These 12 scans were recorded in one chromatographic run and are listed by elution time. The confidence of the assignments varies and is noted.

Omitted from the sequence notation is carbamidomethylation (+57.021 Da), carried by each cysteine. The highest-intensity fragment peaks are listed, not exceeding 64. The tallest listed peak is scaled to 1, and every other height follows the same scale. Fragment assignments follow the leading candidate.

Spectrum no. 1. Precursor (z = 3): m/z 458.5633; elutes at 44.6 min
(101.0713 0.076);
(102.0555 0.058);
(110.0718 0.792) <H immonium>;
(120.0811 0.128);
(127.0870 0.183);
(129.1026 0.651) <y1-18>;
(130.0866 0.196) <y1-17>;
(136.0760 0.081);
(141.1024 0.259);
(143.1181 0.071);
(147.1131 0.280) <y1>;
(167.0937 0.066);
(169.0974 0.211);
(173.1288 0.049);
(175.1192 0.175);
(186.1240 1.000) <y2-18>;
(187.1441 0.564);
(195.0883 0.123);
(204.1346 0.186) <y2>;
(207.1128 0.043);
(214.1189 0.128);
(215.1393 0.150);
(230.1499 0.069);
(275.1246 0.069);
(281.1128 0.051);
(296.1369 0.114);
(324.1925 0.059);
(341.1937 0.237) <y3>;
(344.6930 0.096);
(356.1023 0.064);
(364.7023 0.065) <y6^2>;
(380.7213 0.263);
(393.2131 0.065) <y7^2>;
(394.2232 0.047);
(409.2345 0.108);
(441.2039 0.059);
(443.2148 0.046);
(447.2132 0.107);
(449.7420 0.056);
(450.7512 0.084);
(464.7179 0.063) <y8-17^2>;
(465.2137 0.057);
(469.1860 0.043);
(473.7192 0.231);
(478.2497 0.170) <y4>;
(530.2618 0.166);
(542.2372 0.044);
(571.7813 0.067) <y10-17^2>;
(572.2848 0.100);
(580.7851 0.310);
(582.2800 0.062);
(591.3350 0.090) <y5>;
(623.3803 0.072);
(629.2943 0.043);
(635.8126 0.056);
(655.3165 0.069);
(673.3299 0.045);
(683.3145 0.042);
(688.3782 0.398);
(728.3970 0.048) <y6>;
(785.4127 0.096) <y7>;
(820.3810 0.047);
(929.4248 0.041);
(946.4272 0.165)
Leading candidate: N[+0.9840]VTLCGHLHHGK
Confidence: 70%
Next best: NVTLCGHLHHGK as its M+1 isotope (confidence 25%)

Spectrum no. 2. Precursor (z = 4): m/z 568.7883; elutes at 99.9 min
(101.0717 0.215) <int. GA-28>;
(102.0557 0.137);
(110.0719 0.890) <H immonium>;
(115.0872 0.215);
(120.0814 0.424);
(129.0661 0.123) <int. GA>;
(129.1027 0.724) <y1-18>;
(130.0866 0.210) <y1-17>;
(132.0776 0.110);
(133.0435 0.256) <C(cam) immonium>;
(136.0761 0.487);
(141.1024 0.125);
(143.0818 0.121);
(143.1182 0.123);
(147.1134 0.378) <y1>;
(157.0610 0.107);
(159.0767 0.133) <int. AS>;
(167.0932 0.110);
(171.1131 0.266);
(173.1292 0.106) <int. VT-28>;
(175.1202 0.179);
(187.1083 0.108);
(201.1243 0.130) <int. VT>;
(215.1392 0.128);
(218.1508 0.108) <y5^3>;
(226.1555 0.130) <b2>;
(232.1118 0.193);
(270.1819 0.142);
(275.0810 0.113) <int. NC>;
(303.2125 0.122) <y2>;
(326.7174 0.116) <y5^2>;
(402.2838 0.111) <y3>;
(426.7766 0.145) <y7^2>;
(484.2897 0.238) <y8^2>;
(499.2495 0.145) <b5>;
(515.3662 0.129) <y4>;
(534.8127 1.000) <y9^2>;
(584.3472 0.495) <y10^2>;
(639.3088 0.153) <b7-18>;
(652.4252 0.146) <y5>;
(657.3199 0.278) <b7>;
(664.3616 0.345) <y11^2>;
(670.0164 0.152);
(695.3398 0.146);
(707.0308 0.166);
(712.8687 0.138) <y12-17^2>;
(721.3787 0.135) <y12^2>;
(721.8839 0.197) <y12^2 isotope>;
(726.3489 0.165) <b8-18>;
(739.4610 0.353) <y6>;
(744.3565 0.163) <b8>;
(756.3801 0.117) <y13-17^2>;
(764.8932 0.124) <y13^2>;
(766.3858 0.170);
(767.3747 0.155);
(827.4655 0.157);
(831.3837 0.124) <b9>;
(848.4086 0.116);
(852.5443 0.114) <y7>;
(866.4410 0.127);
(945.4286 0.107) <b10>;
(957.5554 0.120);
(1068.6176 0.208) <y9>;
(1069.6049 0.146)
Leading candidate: KPTDGASSSNCVTDISHLVRK
Confidence: 99%

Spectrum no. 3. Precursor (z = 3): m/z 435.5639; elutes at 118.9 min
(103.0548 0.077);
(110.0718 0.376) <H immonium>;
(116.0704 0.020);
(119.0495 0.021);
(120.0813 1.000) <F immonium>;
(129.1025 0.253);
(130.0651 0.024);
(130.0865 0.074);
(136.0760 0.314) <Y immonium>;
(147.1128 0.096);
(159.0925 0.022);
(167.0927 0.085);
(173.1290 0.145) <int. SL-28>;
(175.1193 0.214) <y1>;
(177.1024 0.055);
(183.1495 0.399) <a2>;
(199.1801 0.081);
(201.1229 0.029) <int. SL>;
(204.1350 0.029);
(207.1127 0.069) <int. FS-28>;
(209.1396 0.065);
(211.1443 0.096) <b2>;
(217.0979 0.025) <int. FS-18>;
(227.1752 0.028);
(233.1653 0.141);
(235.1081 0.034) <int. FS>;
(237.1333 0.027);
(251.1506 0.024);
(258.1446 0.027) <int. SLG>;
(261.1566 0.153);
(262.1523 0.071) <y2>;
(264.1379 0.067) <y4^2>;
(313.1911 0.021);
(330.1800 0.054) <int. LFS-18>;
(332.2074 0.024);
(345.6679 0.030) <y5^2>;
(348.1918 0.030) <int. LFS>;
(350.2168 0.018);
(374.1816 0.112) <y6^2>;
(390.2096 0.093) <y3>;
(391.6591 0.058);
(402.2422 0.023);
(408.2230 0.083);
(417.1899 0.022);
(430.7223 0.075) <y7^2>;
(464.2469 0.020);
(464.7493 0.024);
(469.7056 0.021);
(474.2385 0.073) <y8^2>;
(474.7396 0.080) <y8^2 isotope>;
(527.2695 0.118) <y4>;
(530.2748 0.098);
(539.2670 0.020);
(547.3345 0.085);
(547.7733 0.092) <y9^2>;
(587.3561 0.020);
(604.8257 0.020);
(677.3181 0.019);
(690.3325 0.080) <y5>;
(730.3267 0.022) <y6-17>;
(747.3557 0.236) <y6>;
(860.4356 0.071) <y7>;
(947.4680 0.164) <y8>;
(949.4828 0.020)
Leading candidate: PLFSLGYHQSR
Confidence: 99%

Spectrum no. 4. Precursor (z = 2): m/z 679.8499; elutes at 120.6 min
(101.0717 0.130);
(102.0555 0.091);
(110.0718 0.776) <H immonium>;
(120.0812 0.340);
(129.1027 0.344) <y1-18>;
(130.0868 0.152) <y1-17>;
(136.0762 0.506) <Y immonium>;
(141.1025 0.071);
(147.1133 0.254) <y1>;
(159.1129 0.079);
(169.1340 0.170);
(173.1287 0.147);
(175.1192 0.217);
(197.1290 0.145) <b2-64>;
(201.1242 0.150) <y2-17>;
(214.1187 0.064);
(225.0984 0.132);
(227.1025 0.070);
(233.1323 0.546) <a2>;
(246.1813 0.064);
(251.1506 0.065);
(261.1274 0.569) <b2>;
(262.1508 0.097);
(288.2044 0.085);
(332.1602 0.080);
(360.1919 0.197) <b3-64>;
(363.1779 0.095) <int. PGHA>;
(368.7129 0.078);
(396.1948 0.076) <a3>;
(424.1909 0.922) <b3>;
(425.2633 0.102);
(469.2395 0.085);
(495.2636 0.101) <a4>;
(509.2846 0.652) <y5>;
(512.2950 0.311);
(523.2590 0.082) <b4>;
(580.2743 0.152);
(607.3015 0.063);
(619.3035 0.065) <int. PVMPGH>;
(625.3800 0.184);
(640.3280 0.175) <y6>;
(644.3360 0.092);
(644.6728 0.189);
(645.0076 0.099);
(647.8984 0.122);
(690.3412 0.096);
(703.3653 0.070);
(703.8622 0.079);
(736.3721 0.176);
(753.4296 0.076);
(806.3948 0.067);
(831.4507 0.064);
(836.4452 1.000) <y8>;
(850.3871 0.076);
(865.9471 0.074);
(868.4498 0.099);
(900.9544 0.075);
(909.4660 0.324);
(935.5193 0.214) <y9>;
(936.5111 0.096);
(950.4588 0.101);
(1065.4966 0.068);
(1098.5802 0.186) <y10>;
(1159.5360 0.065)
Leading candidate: M[+15.9949]LYVPVMPGHAK
Confidence: 99%

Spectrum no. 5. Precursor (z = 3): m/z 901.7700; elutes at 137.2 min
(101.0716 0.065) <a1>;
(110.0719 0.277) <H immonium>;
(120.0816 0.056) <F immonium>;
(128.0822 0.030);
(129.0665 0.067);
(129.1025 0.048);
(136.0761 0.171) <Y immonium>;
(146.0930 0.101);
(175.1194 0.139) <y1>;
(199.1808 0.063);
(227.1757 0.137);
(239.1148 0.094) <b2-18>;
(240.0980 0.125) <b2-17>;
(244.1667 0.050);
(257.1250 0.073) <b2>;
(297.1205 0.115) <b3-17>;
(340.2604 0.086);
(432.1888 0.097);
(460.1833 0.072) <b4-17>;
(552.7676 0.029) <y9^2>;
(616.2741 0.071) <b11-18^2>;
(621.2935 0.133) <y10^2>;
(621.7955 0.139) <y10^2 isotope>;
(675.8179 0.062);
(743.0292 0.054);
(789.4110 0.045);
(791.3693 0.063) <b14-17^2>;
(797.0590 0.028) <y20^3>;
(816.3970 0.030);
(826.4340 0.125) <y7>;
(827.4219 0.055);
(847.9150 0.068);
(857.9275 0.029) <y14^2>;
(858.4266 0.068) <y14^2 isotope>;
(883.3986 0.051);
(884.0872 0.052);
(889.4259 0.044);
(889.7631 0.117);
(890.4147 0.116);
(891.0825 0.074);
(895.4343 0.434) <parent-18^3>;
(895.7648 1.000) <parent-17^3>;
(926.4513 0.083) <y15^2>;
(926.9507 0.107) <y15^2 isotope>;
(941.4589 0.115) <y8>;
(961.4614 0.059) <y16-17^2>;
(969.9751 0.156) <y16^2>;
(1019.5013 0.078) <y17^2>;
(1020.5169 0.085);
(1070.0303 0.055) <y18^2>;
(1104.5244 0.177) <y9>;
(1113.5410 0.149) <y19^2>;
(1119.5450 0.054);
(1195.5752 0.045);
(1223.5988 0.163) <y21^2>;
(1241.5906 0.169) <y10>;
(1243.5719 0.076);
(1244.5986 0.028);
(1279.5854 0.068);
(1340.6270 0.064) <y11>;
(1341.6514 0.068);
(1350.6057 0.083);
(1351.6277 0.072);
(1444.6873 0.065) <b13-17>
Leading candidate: QQGYSTVSHFNIVHYDCHLAAVR as its M+1 isotope
Confidence: 90%

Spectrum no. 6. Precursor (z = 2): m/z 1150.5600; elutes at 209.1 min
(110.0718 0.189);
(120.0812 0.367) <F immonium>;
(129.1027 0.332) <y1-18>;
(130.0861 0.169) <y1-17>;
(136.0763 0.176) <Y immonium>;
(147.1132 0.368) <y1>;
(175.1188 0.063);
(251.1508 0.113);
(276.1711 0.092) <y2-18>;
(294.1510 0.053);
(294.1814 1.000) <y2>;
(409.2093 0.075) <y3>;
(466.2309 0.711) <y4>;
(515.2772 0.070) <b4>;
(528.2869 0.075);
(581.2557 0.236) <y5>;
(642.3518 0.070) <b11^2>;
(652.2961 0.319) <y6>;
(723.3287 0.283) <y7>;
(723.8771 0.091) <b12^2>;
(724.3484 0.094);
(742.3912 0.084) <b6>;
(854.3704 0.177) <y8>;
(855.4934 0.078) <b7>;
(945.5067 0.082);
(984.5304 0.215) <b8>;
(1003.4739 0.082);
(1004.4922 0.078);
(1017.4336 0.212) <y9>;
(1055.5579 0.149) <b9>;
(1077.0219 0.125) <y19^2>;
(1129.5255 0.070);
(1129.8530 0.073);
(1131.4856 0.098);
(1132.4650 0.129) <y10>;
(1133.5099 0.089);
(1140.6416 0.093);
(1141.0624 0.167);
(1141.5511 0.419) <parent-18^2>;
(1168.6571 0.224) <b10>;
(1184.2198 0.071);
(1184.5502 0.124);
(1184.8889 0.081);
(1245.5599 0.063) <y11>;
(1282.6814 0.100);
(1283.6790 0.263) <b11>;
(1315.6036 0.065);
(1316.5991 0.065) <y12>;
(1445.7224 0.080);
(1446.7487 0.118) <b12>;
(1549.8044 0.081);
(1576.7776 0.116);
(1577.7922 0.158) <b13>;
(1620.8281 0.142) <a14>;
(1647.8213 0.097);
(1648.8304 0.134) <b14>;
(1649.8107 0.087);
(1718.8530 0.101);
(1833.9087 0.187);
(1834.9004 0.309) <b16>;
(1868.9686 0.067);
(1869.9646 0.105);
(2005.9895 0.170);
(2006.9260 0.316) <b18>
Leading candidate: FPNRLNLEAIN[+0.9840]YMAADGDFK
Confidence: 99%

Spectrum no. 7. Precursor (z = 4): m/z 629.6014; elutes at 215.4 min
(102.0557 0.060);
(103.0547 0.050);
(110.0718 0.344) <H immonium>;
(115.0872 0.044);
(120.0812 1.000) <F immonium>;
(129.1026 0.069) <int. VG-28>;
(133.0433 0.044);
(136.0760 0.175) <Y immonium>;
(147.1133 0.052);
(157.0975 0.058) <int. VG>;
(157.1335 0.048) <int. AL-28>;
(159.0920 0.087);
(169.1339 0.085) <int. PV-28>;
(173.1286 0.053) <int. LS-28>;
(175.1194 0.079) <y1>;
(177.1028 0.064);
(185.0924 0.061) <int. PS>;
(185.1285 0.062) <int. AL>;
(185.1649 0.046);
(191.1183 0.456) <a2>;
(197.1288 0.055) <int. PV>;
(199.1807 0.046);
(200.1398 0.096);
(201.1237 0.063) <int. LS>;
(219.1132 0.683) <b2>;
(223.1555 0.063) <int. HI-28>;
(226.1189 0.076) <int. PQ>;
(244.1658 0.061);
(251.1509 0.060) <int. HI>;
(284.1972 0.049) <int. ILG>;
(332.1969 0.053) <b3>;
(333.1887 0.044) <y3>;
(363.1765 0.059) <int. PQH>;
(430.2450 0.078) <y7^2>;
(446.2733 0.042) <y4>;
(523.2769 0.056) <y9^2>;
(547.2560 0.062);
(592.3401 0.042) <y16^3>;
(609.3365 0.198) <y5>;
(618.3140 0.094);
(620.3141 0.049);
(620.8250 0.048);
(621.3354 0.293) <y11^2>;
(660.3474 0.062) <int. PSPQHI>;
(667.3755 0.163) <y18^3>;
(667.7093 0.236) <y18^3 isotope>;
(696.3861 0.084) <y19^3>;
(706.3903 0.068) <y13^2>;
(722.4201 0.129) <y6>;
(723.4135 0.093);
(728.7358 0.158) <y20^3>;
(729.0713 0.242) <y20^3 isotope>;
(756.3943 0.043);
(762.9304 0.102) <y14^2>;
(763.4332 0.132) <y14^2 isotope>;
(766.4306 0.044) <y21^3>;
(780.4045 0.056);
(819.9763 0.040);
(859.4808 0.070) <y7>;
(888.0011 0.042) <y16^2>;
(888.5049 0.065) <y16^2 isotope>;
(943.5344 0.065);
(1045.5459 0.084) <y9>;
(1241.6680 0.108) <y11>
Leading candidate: FALPSPQHILGLPVGQ[+0.9840]HIYLSAR
Confidence: 99%

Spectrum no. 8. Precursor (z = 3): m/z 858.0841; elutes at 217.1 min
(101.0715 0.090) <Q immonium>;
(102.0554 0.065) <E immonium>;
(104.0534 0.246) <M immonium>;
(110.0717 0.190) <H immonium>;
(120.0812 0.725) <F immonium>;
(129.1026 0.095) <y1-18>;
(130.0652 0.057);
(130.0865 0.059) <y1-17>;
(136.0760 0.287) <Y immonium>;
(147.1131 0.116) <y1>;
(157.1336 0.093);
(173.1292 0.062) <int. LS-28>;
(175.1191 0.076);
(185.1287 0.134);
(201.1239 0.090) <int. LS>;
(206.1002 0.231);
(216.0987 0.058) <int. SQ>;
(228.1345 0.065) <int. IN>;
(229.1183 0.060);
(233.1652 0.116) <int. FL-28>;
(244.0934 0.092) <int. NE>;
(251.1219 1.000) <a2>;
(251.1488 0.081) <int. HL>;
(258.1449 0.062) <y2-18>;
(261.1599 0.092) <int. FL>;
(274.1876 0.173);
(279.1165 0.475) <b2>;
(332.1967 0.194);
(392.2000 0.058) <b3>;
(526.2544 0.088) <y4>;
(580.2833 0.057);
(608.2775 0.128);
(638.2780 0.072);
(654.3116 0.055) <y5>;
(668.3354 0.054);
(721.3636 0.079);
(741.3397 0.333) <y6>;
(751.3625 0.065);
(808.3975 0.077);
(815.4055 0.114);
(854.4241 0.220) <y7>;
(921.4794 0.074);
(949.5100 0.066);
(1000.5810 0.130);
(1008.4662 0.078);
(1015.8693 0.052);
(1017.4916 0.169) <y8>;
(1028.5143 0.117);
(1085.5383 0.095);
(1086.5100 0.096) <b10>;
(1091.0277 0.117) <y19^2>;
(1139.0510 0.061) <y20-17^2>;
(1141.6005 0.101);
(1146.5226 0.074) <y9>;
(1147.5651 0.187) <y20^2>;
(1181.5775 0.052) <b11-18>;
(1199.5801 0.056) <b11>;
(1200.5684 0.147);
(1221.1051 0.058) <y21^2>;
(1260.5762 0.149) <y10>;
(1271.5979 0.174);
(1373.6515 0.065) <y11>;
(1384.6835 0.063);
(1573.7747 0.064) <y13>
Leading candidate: MFLGDNAHLSIINEYLSQSYQ[+0.9840]K
Confidence: 95%
Next best: MFLGDNAHLSIINEYLSQ[+0.9840]SYQK (confidence 5%)

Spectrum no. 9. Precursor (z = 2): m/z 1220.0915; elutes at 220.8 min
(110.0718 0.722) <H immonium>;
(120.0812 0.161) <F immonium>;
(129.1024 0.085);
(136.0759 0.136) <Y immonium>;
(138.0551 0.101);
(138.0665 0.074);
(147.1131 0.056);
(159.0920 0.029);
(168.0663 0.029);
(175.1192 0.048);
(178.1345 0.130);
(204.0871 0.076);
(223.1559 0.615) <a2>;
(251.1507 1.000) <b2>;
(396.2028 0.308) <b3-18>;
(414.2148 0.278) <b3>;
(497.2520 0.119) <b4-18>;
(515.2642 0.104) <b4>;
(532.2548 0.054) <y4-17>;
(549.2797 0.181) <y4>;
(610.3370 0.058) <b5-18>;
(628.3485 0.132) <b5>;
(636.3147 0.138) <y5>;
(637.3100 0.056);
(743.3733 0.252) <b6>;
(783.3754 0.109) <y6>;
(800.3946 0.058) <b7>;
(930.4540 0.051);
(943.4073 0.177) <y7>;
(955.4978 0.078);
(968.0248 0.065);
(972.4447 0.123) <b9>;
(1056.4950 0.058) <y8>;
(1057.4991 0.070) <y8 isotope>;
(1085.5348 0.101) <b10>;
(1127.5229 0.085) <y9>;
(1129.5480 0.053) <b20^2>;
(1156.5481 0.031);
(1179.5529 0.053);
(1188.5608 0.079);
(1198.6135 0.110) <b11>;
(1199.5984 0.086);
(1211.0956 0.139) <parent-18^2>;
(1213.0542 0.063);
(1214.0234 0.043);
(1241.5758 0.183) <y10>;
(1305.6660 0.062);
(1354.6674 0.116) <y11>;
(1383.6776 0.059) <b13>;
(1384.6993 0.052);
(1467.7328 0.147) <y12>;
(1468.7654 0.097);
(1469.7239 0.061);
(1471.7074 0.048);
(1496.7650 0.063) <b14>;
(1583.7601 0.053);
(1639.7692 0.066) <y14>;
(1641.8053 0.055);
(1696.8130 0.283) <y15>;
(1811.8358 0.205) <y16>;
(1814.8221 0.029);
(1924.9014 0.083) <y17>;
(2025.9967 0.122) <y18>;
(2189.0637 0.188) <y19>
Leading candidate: HLYTLDGGDIINALCFSPNRY
Confidence: 99%

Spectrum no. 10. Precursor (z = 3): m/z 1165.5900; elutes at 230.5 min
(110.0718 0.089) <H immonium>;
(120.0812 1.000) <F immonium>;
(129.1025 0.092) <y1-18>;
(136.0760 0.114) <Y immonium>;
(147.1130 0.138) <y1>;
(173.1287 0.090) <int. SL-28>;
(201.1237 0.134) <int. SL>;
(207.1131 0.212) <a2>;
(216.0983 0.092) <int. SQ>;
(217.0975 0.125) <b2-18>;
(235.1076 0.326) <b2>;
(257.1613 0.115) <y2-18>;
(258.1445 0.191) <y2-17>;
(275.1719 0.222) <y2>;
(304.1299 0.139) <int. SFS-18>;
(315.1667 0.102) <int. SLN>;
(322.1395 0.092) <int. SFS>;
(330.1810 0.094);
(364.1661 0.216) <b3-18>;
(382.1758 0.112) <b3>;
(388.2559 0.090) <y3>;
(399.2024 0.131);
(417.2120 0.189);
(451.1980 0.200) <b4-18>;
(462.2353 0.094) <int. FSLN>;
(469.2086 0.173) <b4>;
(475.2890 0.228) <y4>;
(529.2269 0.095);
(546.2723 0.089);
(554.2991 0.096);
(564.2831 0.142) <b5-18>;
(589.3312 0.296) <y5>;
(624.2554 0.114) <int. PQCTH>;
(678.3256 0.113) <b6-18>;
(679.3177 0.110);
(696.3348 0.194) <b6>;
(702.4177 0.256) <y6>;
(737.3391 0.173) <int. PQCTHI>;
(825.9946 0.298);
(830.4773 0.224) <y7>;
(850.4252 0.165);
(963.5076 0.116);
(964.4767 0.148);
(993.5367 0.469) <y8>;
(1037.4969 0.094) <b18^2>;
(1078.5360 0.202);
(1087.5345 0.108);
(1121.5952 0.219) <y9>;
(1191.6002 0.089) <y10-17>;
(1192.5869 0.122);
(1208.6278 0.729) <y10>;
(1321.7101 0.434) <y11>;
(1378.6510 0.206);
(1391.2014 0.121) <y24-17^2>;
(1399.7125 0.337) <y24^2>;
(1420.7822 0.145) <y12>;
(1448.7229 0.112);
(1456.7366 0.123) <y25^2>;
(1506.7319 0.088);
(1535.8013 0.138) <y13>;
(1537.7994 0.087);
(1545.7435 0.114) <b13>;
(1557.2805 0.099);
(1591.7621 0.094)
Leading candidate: FSFSLNPQCTHIILDNADVLSQYQLNSIQK as its M+1 isotope
Confidence: 90%

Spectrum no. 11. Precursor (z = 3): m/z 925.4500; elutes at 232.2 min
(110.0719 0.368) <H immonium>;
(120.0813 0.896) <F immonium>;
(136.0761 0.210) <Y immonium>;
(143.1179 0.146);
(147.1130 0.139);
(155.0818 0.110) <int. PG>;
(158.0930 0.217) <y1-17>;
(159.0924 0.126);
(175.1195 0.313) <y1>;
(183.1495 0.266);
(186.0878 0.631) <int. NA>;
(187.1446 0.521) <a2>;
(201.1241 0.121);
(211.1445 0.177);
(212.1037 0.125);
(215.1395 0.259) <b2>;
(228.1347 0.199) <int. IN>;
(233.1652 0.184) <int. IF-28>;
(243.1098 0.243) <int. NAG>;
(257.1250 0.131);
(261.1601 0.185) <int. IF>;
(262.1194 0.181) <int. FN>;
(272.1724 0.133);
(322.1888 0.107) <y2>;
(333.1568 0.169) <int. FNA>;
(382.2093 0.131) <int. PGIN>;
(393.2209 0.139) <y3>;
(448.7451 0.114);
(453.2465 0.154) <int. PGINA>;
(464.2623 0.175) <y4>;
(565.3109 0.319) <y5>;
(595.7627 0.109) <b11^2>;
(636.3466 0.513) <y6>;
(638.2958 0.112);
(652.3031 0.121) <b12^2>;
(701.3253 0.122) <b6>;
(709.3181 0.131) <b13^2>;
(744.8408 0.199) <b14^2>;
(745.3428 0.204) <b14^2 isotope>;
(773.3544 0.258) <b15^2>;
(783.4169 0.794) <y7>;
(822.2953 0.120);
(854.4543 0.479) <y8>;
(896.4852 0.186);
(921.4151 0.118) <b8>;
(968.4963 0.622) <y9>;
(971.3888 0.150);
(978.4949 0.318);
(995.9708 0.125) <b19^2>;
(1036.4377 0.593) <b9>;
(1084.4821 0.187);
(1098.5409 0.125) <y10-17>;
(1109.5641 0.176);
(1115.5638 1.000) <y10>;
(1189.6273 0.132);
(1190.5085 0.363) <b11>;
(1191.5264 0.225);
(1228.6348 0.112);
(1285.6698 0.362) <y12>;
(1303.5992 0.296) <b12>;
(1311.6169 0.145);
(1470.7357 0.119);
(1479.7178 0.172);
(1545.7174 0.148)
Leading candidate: TLGEYHGYDPGINAGIFNAFATAAFR as its M+1 isotope
Confidence: 90%

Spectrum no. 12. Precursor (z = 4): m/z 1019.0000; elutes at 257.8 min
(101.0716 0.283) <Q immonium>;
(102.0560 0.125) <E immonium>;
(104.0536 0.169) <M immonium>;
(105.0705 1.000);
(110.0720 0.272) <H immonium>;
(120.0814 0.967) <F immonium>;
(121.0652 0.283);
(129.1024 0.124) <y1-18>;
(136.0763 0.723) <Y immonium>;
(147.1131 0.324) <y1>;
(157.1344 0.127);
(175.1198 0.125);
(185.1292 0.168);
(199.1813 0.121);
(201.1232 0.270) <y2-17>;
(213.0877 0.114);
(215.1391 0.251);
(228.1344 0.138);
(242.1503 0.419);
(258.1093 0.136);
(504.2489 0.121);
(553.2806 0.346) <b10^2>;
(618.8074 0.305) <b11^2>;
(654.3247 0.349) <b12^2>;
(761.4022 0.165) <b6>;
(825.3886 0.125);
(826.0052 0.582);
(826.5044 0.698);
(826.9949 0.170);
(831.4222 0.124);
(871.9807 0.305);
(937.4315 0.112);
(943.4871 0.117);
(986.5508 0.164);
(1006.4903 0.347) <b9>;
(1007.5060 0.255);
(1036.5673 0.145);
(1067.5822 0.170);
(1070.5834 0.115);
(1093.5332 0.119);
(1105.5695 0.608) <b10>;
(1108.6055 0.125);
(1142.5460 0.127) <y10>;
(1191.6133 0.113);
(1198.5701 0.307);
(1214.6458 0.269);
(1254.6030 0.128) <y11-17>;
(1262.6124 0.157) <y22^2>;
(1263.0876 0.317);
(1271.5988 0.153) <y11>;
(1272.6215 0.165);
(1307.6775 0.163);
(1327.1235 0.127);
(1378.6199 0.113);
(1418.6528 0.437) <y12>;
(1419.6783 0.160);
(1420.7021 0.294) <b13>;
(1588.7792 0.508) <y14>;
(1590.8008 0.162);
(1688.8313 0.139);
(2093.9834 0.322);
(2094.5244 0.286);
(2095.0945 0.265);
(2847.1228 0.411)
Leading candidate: TDLRFQSSAVMALQEACEAYLVGLFEDTNLCAIHAK as its M+1 isotope
Confidence: 85%

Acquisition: Species of origin: Homo sapiens. Recorded for this sample: material: cells; extract: HLA class I bound peptides (immunoprecipitation); fraction: SCX fraction 3. The technique used to fragment the peptides was HCD.